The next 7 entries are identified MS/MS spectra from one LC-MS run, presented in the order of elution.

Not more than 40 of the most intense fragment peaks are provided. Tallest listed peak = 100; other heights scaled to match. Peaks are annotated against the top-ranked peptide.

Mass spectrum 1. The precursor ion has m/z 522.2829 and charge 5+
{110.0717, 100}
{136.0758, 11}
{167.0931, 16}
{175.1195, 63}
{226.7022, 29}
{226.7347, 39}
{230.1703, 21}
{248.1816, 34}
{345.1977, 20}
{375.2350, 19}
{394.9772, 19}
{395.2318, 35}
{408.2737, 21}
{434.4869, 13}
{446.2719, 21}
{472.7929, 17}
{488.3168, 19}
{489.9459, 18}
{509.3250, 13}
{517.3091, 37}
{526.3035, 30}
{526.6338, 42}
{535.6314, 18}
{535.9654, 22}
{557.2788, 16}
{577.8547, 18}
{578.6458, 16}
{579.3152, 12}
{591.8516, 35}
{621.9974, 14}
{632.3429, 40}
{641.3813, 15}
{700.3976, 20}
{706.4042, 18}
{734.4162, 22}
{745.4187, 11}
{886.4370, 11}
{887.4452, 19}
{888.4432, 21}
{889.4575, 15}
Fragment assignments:
y1 +R 175.1195
y3 +SL 375.2350
y4 +A 446.2719
y5 +A 517.3091
y6 +D 632.3429
y7 +L 745.4187
b3^2 +(tmt)-K(tmt)ID 408.2737
b4^2 +E 472.7929
b6^2 +TH 591.8516
b7^2 +V 641.3813
b9^2 +EG 734.4162
b9^3 489.9459
b10^3 +H 535.6314
b11^3 +E 578.6458
immonium H 110.0717
tag ion 230.1703
b10^3 M+1 535.9654
Peptide: (tmt)-K(tmt)IDETHVEGHEELDAASLR
Reliability: very likely
Monoisotopic mass: 2606.3706 Da
Cleavages seen: 13 of 18

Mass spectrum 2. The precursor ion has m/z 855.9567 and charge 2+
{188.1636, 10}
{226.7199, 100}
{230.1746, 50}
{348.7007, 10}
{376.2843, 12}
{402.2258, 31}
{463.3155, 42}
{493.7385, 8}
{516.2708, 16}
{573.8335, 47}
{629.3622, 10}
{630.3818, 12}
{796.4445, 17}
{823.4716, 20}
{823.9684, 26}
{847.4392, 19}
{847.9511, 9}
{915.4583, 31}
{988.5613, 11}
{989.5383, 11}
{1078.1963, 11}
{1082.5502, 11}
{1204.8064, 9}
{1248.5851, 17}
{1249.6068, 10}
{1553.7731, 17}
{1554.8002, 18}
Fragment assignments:
y1 +K(tmt) 376.2843
y2 +S 463.3155
y5 +AFD 796.4445
y8 +NGD 1082.5502
b2 +(tmt)-GD 402.2258
b3 +N 516.2708
b4 +I 629.3622
b7 +NGD 915.4583
b10 +AFD 1248.5851
parent-NH3^2 847.4392
tag ion 230.1746
parent-NH3^2 M+1 847.9511
b10 M+1 1249.6068
Peptide: (tmt)-GDNINGDAFDSK(tmt)
Reliability: near certain
Monoisotopic mass: 1709.8626 Da
Cleavages seen: 6 of 11

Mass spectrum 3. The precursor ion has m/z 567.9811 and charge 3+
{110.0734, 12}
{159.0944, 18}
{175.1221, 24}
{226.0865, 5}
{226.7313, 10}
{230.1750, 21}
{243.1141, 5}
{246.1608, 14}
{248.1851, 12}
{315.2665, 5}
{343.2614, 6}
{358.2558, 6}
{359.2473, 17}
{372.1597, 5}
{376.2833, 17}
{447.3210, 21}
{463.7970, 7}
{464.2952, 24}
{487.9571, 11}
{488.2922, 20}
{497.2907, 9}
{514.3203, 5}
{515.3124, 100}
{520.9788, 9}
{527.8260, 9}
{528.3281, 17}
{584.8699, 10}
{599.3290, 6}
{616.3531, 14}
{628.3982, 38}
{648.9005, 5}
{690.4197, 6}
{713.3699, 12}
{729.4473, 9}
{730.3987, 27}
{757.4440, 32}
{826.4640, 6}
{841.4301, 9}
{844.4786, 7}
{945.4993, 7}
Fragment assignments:
y1 +R 175.1221
y2 +A 246.1608
y3 +L 359.2473
y4 +E 488.2922
y5 +Q 616.3531
y6 +N 730.3987
y8 +SQ 945.4993
b1 +(tmt)-I 343.2614
b3 +GD 515.3124
b4 +L 628.3982
b5 +E 757.4440
b6 +S 844.4786
y5-NH3 599.3290
y6-NH3 713.3699
y7-NH3 841.4301
b6-H2O 826.4640
a1 315.2665
a5 729.4473
internal-QN 243.1141
internal-NQE 372.1597
tag ion 230.1750
Peptide: (tmt)-IGDLESQNQELAR
Reliability: near certain
Monoisotopic mass: 1700.8896 Da
Cleavages seen: 11 of 12

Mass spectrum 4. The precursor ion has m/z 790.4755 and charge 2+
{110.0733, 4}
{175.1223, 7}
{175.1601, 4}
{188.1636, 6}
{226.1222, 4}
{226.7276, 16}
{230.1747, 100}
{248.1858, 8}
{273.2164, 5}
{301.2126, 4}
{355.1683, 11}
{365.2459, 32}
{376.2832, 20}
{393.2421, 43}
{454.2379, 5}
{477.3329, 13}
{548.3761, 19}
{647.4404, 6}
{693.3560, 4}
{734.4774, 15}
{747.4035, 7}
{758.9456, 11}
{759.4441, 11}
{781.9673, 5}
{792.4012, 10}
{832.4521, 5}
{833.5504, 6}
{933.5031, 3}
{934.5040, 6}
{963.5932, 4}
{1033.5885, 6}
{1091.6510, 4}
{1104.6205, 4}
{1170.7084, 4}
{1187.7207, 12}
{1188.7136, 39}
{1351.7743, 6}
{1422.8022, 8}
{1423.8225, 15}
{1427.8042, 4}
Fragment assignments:
y1 +K(tmt) 376.2832
y2 +T 477.3329
y3 +A 548.3761
y4 +V 647.4404
y5 +S 734.4774
y6 +V 833.5504
y10 1187.7207
b1 +(tmt)-Y 393.2421
b5 747.4035
b7 +VS 933.5031
y10-NH3 1170.7084
a1 365.2459
parent-NH3^2 781.9673
internal-PGA 226.1222
internal-PGAE 355.1683
internal-PGAEV 454.2379
tag ion 230.1747
Peptide: (tmt)-YPGAEVSVATK(tmt)
Reliability: near certain
Monoisotopic mass: 1578.9023 Da
Cleavages seen: 7 of 10

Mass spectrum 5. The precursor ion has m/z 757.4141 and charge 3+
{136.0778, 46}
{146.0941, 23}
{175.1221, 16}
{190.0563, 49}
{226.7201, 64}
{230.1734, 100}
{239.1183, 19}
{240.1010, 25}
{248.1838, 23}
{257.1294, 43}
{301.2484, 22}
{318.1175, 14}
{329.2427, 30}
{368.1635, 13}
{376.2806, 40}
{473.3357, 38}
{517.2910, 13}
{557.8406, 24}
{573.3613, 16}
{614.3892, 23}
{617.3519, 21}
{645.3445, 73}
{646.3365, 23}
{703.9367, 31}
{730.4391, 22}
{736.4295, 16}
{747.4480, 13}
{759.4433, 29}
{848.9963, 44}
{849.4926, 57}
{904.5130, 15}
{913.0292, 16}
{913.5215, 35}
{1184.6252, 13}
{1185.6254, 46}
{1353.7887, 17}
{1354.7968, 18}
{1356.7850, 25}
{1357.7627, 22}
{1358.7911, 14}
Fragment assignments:
y1 +K(tmt) 376.2806
y10^2 557.8406
y11^2 +L 614.3892
y16^2 848.9963
y17^2 +Q 913.0292
b1 +(ac)-M(ox) 190.0563
b2 +Q 318.1175
y14-NH3^2 747.4480
y17-NH3^2 904.5130
tag ion 230.1734
y16^2 M+1 849.4926
Peptide: (ac)-M(ox)QQQGEPSVLSLRPGGGGGK(tmt)
Reliability: very likely
Monoisotopic mass: 2269.1688 Da
Cleavages seen: 7 of 19

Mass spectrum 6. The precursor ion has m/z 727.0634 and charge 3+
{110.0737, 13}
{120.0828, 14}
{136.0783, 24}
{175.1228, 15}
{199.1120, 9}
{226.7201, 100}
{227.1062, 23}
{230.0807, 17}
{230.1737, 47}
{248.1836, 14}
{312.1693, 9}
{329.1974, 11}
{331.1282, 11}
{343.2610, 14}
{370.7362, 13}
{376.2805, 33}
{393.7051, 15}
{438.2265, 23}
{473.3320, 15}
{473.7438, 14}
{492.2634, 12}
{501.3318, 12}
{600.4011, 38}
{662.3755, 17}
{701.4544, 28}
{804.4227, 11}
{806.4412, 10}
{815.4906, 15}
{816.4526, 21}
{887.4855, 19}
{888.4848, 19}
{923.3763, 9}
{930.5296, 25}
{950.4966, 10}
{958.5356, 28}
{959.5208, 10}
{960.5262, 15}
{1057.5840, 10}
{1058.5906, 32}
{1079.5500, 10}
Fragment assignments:
y1 +R 175.1228
y3 +GP 329.1974
y4 +Y 492.2634
y6 +GI 662.3755
b1 +(tmt)-L 343.2610
b3 +TG 501.3318
b4 +V 600.4011
b5 +T 701.4544
b7 +GG 815.4906
b8 +D 930.5296
b9 +Q 1058.5906
y3-NH3 312.1693
y8-CH4SO 816.4526
y9-CH4SO 887.4855
y10-CH4SO 958.5356
a3 473.3320
internal-GGD 230.0807
internal-TGGD 331.1282
immonium Y 136.0783
tag ion 230.1737
y9-CH4SO M+1 888.4848
Peptide: (tmt)-LTGVTGGDQVAAAM(ox)GIYGPR
Reliability: near certain
Monoisotopic mass: 2178.1306 Da
Cleavages seen: 11 of 19

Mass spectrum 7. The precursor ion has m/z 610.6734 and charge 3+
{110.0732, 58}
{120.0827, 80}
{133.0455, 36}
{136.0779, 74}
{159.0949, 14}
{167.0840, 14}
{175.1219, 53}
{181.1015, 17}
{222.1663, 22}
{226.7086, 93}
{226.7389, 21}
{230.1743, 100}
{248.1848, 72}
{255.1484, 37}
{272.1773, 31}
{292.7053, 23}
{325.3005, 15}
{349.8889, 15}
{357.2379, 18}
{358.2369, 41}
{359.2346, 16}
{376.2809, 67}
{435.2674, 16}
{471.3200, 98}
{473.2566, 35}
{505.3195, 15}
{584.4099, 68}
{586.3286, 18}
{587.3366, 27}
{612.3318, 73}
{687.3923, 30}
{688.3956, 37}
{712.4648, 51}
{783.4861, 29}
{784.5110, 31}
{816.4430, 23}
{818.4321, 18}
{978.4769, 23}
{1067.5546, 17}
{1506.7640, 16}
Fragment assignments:
y1 +R 175.1219
y2 +P 272.1773
y4 +SN 473.2566
y6 +TL 687.3923
y7 +E 816.4430
b1 +(tmt)-Q 358.2369
b2 +I 471.3200
b3 +L 584.4099
b4 +Q 712.4648
y2-NH3 255.1484
immonium C(cam) 133.0455
tag ion 230.1743
b1 M+1 359.2346
Peptide: (tmt)-QILQAAC(cam)ETLSNPR
Reliability: near certain
Monoisotopic mass: 1828.9668 Da
Cleavages seen: 9 of 13

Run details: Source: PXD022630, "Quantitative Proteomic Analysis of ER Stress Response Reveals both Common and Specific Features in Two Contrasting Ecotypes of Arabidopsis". The sample material stems from Arabidopsis thaliana. The sample: material: whole seedlings. The protease here was trypsin. The measurements used Q Exactive as the mass spectrometer and HCD for fragmentation.